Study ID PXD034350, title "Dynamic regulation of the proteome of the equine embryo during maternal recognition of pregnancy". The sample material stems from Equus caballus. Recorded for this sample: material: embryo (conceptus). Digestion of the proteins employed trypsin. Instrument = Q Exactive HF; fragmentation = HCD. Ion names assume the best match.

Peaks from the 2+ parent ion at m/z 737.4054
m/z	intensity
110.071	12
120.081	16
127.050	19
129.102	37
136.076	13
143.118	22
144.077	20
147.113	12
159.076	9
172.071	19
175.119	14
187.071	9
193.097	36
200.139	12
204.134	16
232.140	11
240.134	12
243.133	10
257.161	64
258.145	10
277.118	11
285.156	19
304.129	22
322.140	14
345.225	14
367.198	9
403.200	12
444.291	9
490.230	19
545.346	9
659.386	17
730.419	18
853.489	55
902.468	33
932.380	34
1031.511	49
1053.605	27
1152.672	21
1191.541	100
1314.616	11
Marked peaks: 853.489 y7; 193.097 a1; 1053.605 y9; 304.129 b2-18; 1152.672 y10; 490.230 b4-18; 175.119 y1; 322.140 b2; 136.076 immonium Y; 403.200 b3-18
Candidate: (cam)-YTVSIPENLKPR
Match confidence: 0.30
Lower-ranked matches: other - 0.70